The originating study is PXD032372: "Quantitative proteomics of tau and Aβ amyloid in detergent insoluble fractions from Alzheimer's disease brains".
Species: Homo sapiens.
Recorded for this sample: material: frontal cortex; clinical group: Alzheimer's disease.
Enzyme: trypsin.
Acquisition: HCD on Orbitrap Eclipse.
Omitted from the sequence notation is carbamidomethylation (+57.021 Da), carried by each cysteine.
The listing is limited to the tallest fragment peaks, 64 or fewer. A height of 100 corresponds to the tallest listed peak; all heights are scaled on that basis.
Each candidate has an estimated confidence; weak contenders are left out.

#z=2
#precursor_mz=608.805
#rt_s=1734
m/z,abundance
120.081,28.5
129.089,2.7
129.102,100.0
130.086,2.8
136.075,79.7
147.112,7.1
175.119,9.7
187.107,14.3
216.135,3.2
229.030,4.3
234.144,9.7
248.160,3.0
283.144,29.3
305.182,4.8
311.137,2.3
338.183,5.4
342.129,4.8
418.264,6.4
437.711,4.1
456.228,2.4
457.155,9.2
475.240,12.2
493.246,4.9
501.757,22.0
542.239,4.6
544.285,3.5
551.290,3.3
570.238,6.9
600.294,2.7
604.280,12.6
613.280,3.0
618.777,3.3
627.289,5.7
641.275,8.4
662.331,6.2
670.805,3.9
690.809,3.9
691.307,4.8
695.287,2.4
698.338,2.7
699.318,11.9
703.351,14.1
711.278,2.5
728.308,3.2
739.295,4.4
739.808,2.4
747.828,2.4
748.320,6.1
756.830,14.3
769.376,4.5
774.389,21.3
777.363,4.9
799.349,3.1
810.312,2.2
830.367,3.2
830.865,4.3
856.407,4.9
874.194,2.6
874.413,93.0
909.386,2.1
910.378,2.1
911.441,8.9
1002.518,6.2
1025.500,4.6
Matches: {"DVKPDEDLASK": 0.99}
Modified residues: none | Molecular formula: C51H85N13O21 | Bond coverage: 9 of 10 | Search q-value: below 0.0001 | Measured neutral mass: 1215.595 Da | Residues whose order the peaks leave open: E6-D7
What each peak is: 147.112 = y1; 234.144 = y2; 305.182 = y3; 418.264 = y4; 662.331 = y6; 777.363 = y7; 874.413 = y8; 437.711 = y8++; 1002.518 = y9; 501.757 = y9++; 551.290 = y10++; 799.349 = b7; 129.102 = y1-H2O; 130.086 = y1-NH3; 216.135 = y2-H2O; 856.407 = y8-H2O; 493.246 = y9-NH3++; 187.107 = a2; 600.294 = precursor-NH3++; 342.129 = int PDE; 457.155 = int PDED; 570.238 = int PDEDL; 641.275 = int PDEDLA
Likely co-fragmented peptide: YFDGSGGNNHAVEHYR (3+, m/z 608.27): 175.119 = y1; 311.137 = b2; 338.183 = y2; 475.240 = y3; 604.280 = y4; 703.351 = y5; 774.389 = y6; 911.441 = y7